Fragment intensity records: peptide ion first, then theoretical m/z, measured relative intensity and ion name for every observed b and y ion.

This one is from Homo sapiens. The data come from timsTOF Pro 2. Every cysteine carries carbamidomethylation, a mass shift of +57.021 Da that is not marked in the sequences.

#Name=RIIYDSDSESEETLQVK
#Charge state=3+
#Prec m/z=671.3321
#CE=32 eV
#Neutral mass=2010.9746
Peak m/z,I,Ion
374.240,668,y3
383.277,587,b3
423.732,999,y7++
546.340,450,b4
588.372,512,y5
661.367,418,b5
717.414,487,y6
863.426,418,b7
933.489,343,y8
950.458,256,b8
1079.500,256,b9
1264.590,325,y11
1295.575,300,b11

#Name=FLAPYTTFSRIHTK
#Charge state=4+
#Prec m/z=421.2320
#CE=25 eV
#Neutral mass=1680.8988
Peak m/z,I,Ion
261.160,506,b2
332.197,227,b3
371.222,472,y6++
429.250,369,b4
444.756,592,y7++
495.280,579,y8++
545.804,999,y9++
649.351,321,b11++
675.862,433,y11++
741.437,223,y6
888.505,407,y7
989.553,433,y8
1090.600,232,y9

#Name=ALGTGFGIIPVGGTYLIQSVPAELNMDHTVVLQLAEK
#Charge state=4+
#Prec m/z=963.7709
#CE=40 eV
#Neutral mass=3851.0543
Peak m/z,I,Ion
400.219,145,b5
547.287,860,b6
717.393,696,b8
830.477,329,b9
870.453,626,y15++
954.498,999,y17++
1004.033,619,y18++
1026.598,107,b11
1047.549,929,y19++
1111.578,607,y20++
1168.120,519,y21++
1241.689,145,b14
1404.752,341,b15
1426.736,95,b28++

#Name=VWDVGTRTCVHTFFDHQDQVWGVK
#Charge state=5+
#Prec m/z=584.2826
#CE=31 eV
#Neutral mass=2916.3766
Peak m/z,I,Ion
286.155,623,b2
303.203,212,y3
480.251,376,y8++
489.282,552,y4
500.250,940,b4
548.780,764,y9++
588.350,382,y5
606.294,118,y10++
656.317,758,b11++
658.320,523,b6
679.828,629,y11++
706.841,999,b12++
716.409,617,y6
753.362,576,y12++
780.375,705,b13++
803.886,599,y13++
814.421,294,b7
831.436,429,y7
872.416,264,y14++
921.950,353,y15++
959.495,223,y8
1075.499,400,b9
1096.553,347,y9
1165.524,400,b19++
1412.674,294,b12

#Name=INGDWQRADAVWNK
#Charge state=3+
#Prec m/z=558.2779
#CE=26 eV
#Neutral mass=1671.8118
Peak m/z,I,Ion
261.156,548,y2
273.655,521,y4++
447.235,251,y3
480.257,529,y8++
544.286,893,y9++
617.341,337,y5
637.325,999,y10++
694.839,345,y11++
723.350,642,y12++
763.860,772,b13++
780.371,968,y13++
803.405,157,y7

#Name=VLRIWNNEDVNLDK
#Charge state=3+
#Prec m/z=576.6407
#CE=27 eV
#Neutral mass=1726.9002
Peak m/z,I,Ion
262.140,507,y2
369.261,325,b3
448.759,679,b7++
489.267,488,y4
513.280,894,b8++
530.749,626,y9++
570.793,129,b9++
588.335,545,y5
623.789,621,y10++
668.424,483,b5
703.362,999,y6
758.381,425,y12++
782.467,535,b6
814.923,344,y13++
832.405,387,y7
896.510,67,b7
946.448,220,y8
1060.491,196,y9

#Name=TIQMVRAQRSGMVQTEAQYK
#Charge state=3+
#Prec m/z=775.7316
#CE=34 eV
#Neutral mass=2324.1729
Peak m/z,I,Ion
474.238,999,b4
509.272,427,y4
542.806,679,b9++
844.440,960,b15++
944.480,999,b17++
1008.509,834,b18++
1084.604,718,b9
1090.041,485,b19++
1097.530,456,y9

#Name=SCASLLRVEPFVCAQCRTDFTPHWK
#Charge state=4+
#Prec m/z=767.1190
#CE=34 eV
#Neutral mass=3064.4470
Peak m/z,I,Ion
248.070,569,b2
319.107,790,b3
333.192,392,y2
394.708,860,b7++
406.139,493,b4
508.763,721,b9++
519.223,468,b5
557.290,569,b10++
567.304,228,y4
630.824,999,b11++
680.358,569,b12++
738.346,778,y11++
760.373,664,b13++
773.865,734,y12++
853.880,645,y13++
887.477,411,b8
939.937,563,b16++
976.948,746,y15++
1016.519,455,b9
1025.475,866,y16++
1089.996,57,y17++
1139.530,619,y18++
1187.596,297,y9
1475.685,133,y11

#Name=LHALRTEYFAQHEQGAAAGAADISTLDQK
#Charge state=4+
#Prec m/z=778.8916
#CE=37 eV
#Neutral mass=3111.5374
Peak m/z,I,Ion
275.171,366,y2
390.198,275,y3
503.282,171,y4
604.330,463,y5
666.344,223,y14++
691.362,999,y6
804.446,655,y7
823.405,324,y17++
862.929,334,b14++
891.440,237,b15++
919.473,303,y8
926.958,313,b16++
962.477,380,b17++
984.526,209,b8
990.510,407,y9
997.995,432,b18++
1026.506,672,b19++
1061.547,327,y10
1062.025,296,b20++
1097.543,306,b21++
1118.569,271,y11
1155.057,233,b22++
1189.606,164,y12
1202.632,146,b10
1211.599,306,b23++
1330.690,421,b11
1500.234,31,y28++

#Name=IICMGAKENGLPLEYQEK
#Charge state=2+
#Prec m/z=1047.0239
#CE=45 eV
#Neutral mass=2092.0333
Peak m/z,I,Ion
567.277,867,y4
575.268,443,b5
906.457,999,y7
1019.541,509,y8
1187.591,509,b11
1190.605,613,y10
1526.771,528,b14
1575.801,104,y14

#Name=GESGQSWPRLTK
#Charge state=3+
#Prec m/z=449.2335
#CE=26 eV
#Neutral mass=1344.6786
Peak m/z,I,Ion
248.160,609,y2
307.703,869,y5++
361.245,385,y3
444.259,796,y7++
508.288,723,y8++
517.346,463,y4
536.799,650,y9++
580.315,723,y10++
614.398,999,y5
800.478,614,y6
887.510,645,y7

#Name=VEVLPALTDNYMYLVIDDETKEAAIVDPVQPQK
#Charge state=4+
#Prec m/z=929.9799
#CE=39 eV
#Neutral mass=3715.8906
Peak m/z,I,Ion
229.118,542,b2
328.187,619,b3
348.706,507,y6++
372.224,492,y3
441.271,847,b4
500.283,269,y4
599.351,172,y5
609.361,304,b6
696.404,538,y6
711.901,649,y13++
722.445,416,b7
811.431,999,y7
823.492,279,b8
910.499,472,y8
938.519,107,b9
941.973,385,y17++
1023.583,259,y9
1048.050,406,y19++
1104.592,380,y20++
1165.658,233,y11
1186.123,517,y21++
1215.626,157,b11
1251.643,254,y22++
1276.627,269,b22++
1294.700,380,y12
1312.146,299,b23++
1346.666,172,b12
1347.665,208,b24++
1404.207,467,b25++
1509.729,436,b13
1511.254,330,b27++